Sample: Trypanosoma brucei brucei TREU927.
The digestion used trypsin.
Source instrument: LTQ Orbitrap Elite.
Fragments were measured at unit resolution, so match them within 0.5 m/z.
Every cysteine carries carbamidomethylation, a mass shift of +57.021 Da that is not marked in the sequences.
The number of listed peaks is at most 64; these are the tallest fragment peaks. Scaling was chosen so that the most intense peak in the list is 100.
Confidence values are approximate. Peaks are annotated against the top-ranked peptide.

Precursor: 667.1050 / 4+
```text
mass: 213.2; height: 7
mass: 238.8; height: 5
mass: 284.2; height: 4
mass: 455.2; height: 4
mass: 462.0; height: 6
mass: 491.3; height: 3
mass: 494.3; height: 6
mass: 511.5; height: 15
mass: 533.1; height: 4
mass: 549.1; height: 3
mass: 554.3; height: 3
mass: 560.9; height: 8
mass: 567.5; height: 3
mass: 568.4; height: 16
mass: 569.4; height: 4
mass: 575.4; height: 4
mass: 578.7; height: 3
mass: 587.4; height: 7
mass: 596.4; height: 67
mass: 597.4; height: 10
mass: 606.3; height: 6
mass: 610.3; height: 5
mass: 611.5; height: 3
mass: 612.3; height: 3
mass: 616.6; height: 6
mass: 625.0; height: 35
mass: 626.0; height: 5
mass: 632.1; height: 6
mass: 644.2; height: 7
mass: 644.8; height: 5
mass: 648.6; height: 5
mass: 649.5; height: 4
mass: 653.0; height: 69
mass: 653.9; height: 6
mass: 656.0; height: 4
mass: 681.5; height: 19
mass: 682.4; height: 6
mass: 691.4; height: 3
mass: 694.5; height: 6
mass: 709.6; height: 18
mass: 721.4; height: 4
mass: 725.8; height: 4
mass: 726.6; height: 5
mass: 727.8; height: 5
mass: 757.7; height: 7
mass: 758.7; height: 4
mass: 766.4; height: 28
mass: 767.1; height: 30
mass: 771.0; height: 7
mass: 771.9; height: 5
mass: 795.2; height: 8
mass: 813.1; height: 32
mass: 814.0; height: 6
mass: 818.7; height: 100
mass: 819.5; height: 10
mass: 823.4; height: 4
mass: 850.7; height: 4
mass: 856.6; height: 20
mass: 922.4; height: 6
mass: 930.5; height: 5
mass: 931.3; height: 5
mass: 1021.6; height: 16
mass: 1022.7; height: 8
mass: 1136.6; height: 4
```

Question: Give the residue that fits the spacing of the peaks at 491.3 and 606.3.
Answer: The gap amounts to 115.0; the matching residue is aspartate (D) at residue mass 115.0.

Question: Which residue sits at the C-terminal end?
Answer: Arginine [R].

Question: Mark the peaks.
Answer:
y5: 491.3
y6: 606.3
y11²⁺: 596.4
y12²⁺: 653.0
y13²⁺: 709.6
y23³⁺: 818.7
y24³⁺: 856.6
b2: 213.2
b3: 284.2
b7: 694.5
b9: 922.4
b10: 1021.6
b12²⁺: 625.0
b13²⁺: 681.5
b10²⁺ or y14³⁺: 511.5
y14²⁺ or b15²⁺: 766.4
b10+i: 1022.7

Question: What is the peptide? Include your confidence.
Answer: VLAAMHAIDVLNILGFHLMDGSTAR - 0.99

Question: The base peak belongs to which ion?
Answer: m/z 818.7, ion y23³⁺, the last 23 residues (AAMHAIDVLNILGFHLMDGSTAR), charge 3+.